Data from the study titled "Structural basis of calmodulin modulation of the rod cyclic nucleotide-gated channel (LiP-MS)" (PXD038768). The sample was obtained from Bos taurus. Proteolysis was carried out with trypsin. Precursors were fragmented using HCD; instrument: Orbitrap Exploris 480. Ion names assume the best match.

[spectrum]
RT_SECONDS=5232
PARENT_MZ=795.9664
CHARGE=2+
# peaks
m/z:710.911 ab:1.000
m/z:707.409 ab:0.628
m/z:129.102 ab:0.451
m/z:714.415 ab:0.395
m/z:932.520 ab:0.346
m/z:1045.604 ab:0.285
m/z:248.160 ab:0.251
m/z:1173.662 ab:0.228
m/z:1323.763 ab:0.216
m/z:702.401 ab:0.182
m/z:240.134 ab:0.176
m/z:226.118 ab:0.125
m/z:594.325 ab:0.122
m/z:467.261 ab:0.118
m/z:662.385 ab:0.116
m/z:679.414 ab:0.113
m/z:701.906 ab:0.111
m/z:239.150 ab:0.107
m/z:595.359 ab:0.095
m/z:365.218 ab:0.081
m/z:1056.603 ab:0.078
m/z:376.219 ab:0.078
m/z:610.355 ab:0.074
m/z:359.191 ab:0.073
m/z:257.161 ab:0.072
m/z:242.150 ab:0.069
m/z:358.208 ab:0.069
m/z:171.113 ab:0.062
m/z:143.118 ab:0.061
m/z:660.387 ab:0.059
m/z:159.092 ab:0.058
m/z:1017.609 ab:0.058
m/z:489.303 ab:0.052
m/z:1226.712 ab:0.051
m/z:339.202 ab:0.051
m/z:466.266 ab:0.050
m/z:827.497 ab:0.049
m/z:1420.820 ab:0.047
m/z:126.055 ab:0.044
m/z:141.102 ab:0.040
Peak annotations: 248.160 is y2, 376.219 is y3, 489.303 is y4, 714.415 is y6, 827.497 is y7, 1056.603 is y9, 1226.712 is y11, 1323.763 is y12, 662.385 is y12²⁺, 1420.820 is y13, 710.911 is y13²⁺, 171.113 is b2, 365.218 is b4, 358.208 is y3-H2O, 359.191 is y3-NH3, 701.906 is y13-H2O²⁺, 702.401 is y13-NH3²⁺, 143.118 is a2, 226.118 is int PQ, 242.150 is int QI, 257.161 is int QK, 339.202 is int QIP, 466.266 is int PPGLT, 467.261 is int QIPQ, 594.325 is int PPGLTQ, 595.359 is int PQIQK, 610.355 is int PGLTQI
Possible sequences:
1. VAPPGLTQIPQIQKT (0.99)
Formula: C72H123N19O21; Precursor mass error: +2.6 ppm; Explained intensity: 59%; Cleavages seen: 9 of 14; Protein: Sodium/potassium-transporting ATPase subunit beta (ATP1B1, G3MWR4); Protein positions: 72-86; Observed mass: 1589.918 Da; Residues the ladder does not order: V1-A2, G5-L6, T7-Q8, P10-Q11, K14-T15